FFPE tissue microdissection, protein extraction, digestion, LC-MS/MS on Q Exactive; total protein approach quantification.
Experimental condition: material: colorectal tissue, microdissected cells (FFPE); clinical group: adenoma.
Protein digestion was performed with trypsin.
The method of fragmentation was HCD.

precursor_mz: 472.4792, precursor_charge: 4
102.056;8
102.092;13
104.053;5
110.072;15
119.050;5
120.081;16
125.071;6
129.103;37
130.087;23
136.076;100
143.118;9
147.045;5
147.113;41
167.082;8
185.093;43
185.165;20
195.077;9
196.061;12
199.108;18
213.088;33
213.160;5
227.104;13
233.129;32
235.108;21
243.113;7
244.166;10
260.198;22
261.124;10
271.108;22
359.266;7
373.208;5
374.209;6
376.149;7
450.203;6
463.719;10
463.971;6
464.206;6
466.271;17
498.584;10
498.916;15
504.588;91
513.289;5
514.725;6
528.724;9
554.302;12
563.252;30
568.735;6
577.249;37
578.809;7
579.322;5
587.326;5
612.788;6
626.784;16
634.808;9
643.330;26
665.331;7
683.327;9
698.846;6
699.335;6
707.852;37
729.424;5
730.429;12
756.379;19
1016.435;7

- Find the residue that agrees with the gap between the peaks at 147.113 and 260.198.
  Here the gap is 113.085, a match for leucine or isoleucine (L/I) with its residue mass of 113.084.

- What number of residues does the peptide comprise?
  Length: 15 residues.

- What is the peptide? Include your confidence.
  DPYPEEMMRQNHVLK
Assignment confidence: very strong

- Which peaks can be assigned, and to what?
  102.056 E immonium, 104.053 M immonium, 110.072 H immonium, 129.103 y_1-18, 130.087 y_1-17, 136.076 Y immonium, 147.113 y_1, 185.093 a_2, 185.165 int VL-28, 195.077 b_2-18, 199.108 int PE-28, 213.088 b_2, 213.160 int VL, 227.104 int PE, 233.129 int PY-28, 260.198 y_2, 261.124 int PY, 359.266 y_3, 376.149 b_3, 504.588 y_12^3, 513.289 y_8^2, 578.809 y_9^2, 643.330 y_10^2, 698.846 y_11-18^2, 699.335 y_11-17^2, 707.852 y_11^2, 756.379 y_12^2

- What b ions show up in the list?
  b2 and b3.